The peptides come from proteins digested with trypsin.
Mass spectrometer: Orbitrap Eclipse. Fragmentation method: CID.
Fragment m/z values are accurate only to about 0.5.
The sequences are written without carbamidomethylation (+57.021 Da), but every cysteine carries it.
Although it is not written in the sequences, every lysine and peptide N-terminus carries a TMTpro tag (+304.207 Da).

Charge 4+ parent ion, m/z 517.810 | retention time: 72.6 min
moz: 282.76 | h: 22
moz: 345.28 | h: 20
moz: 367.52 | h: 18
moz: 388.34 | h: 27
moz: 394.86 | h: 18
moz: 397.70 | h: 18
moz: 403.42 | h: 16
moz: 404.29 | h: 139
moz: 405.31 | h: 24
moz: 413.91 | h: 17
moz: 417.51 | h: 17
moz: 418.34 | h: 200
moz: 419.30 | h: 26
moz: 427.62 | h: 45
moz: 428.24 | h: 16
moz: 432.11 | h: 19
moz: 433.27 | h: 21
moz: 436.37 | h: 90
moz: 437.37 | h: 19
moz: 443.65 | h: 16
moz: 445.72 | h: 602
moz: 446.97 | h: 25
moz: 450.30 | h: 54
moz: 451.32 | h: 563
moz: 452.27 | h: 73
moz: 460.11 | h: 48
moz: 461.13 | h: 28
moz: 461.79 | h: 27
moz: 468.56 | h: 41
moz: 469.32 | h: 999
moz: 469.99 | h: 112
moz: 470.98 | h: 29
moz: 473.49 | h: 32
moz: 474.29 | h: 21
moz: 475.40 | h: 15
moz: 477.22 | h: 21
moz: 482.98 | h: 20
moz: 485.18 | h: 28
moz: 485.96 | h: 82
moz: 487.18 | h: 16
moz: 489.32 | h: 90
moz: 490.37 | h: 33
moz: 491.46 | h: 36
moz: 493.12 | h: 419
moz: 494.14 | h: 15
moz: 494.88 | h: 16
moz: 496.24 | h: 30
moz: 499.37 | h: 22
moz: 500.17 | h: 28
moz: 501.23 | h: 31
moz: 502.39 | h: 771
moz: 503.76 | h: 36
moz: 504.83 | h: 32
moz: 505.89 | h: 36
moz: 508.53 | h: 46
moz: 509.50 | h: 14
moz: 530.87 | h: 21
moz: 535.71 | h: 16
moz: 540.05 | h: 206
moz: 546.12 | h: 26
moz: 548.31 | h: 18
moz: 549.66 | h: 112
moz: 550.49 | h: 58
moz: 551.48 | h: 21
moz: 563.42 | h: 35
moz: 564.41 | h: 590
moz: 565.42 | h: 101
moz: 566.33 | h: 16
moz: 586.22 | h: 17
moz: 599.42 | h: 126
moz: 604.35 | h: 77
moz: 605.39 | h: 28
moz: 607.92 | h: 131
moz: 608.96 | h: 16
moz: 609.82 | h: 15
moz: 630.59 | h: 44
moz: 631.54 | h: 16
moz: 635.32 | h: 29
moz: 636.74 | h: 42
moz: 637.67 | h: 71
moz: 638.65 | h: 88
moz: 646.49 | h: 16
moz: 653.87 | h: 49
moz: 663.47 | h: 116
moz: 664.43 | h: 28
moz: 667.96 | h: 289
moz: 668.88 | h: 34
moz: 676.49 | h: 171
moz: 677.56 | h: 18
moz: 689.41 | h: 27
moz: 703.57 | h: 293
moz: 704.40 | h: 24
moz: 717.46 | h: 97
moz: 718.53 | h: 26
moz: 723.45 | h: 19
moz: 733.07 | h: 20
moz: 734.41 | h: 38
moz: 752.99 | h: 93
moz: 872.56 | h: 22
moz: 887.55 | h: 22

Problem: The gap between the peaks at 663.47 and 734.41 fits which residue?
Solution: For a gap of 70.94, the match is alanine (A), with residue mass 71.04.

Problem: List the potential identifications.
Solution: {"WLLHDEVHAVLK": "secure, 99%"}

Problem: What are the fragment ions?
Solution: [(451.32, "y1"), (564.41, "y2"), (663.47, "y3"), (734.41, "y4"), (436.37, "y5^2+"), (485.96, "y6^2+"), (607.92, "y8^2+"), (676.49, "y9^2+"), (489.32, "y10^3+"), (604.35, "b2"), (717.46, "b3"), (445.72, "b8^3+"), (703.57, "b9^2+"), (469.32, "b9^3+"), (752.99, "b10^2+"), (502.39, "b10^3+"), (540.05, "b11^3+"), (433.27, "y1-18"), (452.27, "y1 iso1"), (565.42, "y2 iso1"), (605.39, "b2 iso1"), (664.43, "y3 iso1"), (718.53, "b3 iso1")]

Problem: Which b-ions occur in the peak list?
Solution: b2, b3, b8, b9, b10 and b11.

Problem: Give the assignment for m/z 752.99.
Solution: The ion observed at m/z 752.99 is b10^2+. It represents the first 10 residues (WLLHDEVHAV), charge 2+.

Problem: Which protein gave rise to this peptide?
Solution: Protein rogdi homolog (ROGDI, Q9GZN7), residues 21 to 32.

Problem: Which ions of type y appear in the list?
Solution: y1, y2, y3, y4, y5, y6, y8, y9 and y10.